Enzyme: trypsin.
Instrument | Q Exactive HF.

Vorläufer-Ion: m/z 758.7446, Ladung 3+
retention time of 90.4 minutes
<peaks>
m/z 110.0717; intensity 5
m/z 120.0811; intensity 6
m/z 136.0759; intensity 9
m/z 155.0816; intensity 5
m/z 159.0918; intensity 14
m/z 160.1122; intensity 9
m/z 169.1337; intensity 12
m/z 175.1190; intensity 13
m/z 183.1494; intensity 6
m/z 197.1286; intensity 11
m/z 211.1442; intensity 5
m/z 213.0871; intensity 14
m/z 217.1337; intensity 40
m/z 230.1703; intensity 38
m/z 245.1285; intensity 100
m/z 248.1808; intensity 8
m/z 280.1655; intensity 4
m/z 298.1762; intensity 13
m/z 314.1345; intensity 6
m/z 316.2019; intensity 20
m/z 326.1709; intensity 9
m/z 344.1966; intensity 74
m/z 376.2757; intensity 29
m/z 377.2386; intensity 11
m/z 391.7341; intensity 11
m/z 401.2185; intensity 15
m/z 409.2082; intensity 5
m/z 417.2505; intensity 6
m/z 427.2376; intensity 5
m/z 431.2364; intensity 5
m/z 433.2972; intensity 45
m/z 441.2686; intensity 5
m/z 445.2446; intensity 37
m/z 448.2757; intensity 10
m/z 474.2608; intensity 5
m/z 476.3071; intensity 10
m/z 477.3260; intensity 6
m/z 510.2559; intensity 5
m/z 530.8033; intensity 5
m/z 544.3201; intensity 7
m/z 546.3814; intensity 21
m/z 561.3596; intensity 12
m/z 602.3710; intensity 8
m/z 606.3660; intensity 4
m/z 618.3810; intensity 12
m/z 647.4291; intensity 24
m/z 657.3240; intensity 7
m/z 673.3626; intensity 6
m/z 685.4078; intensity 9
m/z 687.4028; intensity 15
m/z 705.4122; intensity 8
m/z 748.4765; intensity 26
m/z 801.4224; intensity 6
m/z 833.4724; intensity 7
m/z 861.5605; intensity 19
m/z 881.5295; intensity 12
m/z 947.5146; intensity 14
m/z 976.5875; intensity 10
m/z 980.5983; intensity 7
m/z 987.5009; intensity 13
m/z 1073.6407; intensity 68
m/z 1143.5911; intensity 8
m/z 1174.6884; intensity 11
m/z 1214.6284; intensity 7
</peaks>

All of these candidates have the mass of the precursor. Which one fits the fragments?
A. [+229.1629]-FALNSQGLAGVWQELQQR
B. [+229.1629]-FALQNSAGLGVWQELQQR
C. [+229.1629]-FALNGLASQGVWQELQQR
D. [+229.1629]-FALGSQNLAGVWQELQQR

D: [+229.1629]-FALGSQNLAGVWQELQQR. Matched b and y ions by option: 13 for A, 11 for B, 11 for C and 16 for D.

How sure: firm
Matched peaks:
175.1190  y1
431.2364  y3
544.3201  y4
673.3626  y5
801.4224  y6
401.2185  y6++
987.5009  y7
1143.5911  y9
1214.6284  y10
377.2386  b1
448.2757  b2
561.3596  b3
618.3810  b4
705.4122  b5
833.4724  b6
947.5146  b7
687.4028  b5-H2O
120.0811  imm. F
159.0918  imm. W
230.1703  whole tag
Probably mixed in: [+229.1629]-ITPGSPVVIELADFETK[+229.1629] (3+, m/z 758.77): y1 376.2757, y2 477.3260, y3 606.3660, b5 685.4078, b7 881.5295, b8 980.5983